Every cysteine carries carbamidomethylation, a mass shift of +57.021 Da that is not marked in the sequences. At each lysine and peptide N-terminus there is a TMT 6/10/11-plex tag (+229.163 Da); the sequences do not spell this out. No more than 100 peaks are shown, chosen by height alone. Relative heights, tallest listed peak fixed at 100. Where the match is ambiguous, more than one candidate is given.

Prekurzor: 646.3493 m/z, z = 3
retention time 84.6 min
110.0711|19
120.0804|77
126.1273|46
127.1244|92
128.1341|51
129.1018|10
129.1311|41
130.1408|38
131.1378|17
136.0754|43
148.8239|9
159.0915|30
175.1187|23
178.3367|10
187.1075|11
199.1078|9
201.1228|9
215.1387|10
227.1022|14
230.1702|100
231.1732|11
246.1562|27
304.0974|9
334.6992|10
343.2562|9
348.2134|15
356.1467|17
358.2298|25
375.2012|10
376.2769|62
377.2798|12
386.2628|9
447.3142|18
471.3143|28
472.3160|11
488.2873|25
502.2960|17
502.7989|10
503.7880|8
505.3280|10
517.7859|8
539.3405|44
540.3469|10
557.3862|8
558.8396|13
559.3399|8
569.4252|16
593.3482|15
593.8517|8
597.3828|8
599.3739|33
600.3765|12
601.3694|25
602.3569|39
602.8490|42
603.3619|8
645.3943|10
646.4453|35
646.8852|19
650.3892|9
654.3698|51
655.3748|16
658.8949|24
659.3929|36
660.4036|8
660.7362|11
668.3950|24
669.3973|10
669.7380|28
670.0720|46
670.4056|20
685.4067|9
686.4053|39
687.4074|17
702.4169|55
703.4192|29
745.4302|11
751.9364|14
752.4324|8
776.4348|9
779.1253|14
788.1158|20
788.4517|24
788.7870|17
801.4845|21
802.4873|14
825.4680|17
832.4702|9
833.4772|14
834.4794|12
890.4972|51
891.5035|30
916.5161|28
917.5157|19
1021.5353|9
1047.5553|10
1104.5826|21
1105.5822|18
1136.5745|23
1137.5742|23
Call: QLQSFGMDVTLLEAR
Confidence in the match: very strong, 99%
PTMs: only the fixed ones
Mass error: -1.6 ppm
Backbone bonds with an ion: 14 of 14
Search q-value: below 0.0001
Source protein: Lysine-specific histone demethylase 1A (KDM1A, O60341)
Fragment matches: 120.0804 imm. F, 126.1273 reporter, 127.1244 reporter, 128.1341 reporter, 129.1311 reporter, 130.1408 reporter, 131.1378 reporter, 175.1187 y1, 230.1702 tag ion, 231.1732 tag ion iso1, 246.1562 y2, 304.0974 GMD internal, 358.2298 b1, 375.2012 y3, 471.3143 b2, 472.3160 b2 iso1, 488.2873 y4, 599.3739 b3, 600.3765 b3 iso1, 601.3694 y5, 668.3950 b4-H2O, 669.3973 b4-H2O iso1, 686.4053 b4, 687.4074 b4 iso1, 702.4169 y6, 703.4192 y6 iso1, 801.4845 y7, 802.4873 y7 iso1, 833.4772 b5, 834.4794 b5 iso1, 890.4972 b6, 891.5035 b6 iso1, 916.5161 y8, 917.5157 y8 iso1, 1021.5353 b7, 1047.5553 y9, 1104.5826 y10, 1105.5822 y10 iso1, 1136.5745 b8, 1137.5742 b8 iso1

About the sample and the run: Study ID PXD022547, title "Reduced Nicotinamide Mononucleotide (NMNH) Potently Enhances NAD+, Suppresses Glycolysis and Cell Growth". The sample is from Homo sapiens. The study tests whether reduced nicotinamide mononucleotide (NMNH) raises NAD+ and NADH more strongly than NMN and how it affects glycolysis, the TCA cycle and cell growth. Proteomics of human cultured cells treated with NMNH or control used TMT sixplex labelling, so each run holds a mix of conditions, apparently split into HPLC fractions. Recorded for this sample: material: cultured cells. Enzymatic digestion was performed using trypsin. Acquisition details: instrument Orbitrap Fusion Lumos, fragmentation HCD.